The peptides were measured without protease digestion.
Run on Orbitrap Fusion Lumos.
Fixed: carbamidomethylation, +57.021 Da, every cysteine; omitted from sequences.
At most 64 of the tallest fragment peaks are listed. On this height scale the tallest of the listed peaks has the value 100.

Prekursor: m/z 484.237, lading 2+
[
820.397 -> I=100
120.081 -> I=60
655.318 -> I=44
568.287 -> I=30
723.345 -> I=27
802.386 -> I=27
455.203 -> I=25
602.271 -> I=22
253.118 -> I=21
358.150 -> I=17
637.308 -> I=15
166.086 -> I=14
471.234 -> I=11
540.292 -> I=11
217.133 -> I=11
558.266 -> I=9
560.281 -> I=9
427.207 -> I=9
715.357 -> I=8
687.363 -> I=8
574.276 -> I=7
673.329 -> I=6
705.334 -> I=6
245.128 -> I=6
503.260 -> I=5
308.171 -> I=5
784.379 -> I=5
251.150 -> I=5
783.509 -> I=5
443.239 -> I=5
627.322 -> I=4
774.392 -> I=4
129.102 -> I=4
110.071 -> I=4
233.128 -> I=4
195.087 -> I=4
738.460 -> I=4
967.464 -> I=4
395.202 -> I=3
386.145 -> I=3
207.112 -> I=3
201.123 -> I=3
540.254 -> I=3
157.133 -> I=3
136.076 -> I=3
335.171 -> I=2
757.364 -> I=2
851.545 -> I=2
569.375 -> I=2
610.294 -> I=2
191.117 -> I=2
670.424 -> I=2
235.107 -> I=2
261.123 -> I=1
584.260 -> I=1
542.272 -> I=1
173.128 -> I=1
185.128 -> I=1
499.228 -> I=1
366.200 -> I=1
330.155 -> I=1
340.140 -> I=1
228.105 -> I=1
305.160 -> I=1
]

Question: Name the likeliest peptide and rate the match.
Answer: FPYGHLSF
Certainty: secure
Could also be: none close

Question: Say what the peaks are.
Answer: y7 at 820.397, imm. F at 120.081, PYGHLS internal at 655.318, PYGHL internal at 568.287, y6 at 723.345, b7 at 802.386, PYGH internal at 455.203, b5 at 602.271, y2 at 253.118, YGH internal at 358.150, y1 at 166.086, YGHL internal at 471.234, a2 at 217.133, y5 at 560.281, b6 at 715.357, a6 at 687.363, a5 at 574.276, y6-H2O at 705.334, b2 at 245.128, y4 at 503.260, GHL internal at 308.171, b7-H2O at 784.379, HL internal at 251.150, a7 at 774.392, imm. H at 110.071, PY-CO internal at 233.128, GH internal at 195.087, p at 967.464, GHLS internal at 395.202, LS internal at 201.123, imm. Y at 136.076, y2-H2O at 235.107, PY internal at 261.123, b5-H2O at 584.260, y5-H2O at 542.272, LS-CO internal at 173.128, y3 at 366.200

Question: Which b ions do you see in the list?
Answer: b2, b5, b6 and b7.

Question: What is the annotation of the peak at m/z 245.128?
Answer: For m/z 245.128, the assignment is b2: the first 2 residues (FP), charge 1+.